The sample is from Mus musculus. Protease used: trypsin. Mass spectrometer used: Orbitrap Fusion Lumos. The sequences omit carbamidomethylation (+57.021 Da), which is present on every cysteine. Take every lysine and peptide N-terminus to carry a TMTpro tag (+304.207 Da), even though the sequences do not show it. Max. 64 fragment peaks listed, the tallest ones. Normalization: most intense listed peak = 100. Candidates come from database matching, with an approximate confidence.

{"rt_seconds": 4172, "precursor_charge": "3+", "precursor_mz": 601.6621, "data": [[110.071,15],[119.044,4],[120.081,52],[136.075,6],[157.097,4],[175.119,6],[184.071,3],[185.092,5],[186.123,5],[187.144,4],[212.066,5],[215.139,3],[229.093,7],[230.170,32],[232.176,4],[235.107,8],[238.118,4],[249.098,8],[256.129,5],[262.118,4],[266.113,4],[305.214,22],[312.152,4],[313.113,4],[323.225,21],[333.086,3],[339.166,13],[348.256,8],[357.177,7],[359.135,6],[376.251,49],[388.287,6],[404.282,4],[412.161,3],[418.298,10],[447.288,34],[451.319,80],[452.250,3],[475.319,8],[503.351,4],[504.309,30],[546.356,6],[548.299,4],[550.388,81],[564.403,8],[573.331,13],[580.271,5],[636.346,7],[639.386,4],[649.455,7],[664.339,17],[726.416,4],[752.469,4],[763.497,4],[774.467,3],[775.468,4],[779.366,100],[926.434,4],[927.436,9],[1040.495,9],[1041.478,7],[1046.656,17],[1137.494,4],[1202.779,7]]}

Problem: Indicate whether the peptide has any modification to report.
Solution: No modification to report.

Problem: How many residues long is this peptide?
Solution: Residue count: 11.

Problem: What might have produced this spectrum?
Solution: AAGCDFNNVVK
Confidence: 0.99

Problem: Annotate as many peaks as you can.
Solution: imm(F) = 120.081, internal NN = 229.093, internal FN = 262.118, tag ion = 305.214, internal GCD = 333.086, a1 = 348.256, b1 = 376.251, b2 = 447.288, y1 = 451.319, b3 = 504.309, y2 = 550.388, a4 = 636.346, y3 = 649.455, b4 = 664.339, y4 = 763.497, b5 = 779.366, b6 = 926.434, b8-NH3 = 1137.494

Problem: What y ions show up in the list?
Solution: y1, y2, y3 and y4.